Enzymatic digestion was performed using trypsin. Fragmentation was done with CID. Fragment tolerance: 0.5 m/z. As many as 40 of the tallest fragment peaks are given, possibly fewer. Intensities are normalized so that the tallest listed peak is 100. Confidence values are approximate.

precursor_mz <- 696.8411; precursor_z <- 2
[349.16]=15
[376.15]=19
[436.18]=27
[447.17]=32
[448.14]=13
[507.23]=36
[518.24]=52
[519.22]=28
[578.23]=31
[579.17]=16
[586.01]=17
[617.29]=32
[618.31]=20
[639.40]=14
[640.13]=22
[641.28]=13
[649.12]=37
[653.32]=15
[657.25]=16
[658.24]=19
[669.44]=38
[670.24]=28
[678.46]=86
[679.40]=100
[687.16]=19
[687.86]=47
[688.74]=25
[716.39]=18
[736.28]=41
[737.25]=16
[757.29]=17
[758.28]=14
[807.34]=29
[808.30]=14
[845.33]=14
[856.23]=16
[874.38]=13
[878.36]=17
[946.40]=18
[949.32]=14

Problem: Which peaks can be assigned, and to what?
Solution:
349.16,y3
436.18,y4
507.23,y5
578.23,y6
649.12,y7
657.25,b7
687.86,precursor-H2O^2
736.28,y8
737.25,y8 M+1
807.34,y9
808.30,y9 M+1
878.36,y10
949.32,y11

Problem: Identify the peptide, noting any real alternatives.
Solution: VSEQAAASAAASSSR
ID confidence: almost certain, 99%

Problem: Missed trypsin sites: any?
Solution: None present.

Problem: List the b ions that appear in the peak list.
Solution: b7.

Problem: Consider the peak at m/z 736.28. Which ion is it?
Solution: The peak at m/z 736.28 is y8: the last 8 residues (SAAASSSR), charge 1+.

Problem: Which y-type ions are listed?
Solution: y3, y4, y5, y6, y7, y8, y9, y10 and y11.